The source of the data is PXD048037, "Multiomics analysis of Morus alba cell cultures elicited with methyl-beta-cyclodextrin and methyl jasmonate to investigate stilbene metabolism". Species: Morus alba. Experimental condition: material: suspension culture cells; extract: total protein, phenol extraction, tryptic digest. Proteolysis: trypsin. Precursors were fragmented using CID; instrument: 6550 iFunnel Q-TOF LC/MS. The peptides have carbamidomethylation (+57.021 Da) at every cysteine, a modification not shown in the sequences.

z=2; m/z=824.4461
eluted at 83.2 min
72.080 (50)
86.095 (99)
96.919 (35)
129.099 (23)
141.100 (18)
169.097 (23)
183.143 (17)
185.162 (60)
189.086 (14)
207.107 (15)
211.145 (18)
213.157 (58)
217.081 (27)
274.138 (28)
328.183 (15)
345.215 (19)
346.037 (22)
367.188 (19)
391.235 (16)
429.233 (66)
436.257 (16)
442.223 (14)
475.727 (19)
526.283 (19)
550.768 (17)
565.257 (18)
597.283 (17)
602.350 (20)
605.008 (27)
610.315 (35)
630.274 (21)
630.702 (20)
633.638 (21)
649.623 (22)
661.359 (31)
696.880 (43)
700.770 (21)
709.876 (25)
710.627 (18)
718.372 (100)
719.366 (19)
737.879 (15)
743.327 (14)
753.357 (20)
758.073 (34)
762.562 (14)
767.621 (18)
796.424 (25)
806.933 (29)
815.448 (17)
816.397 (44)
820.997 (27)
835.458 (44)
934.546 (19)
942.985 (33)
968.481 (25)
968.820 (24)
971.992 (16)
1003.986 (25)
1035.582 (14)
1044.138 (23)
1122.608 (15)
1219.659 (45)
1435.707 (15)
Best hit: LVN[+0.9840]TPSTVTIFEAVR, good
PTMs: deamidation on N3
Elemental formula: C74H122N18O24
Share of listed intensity explained: 38%
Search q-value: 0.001
Protein match: DA protein (A0A6C0TJ96)
Measured neutral mass: 1646.878 Da
Marked peaks:
  718.372 y13++
  86.095 imm L/I
  429.233 b4
  185.162 a2
  213.157 b2
  72.080 imm V
  1219.659 y11
  835.458 y7
  526.283 b5
  345.215 y3
  934.546 y8
  815.448 precursor-H2O++
  328.183 b3
  1122.608 y10
  1435.707 y13
  1035.582 y9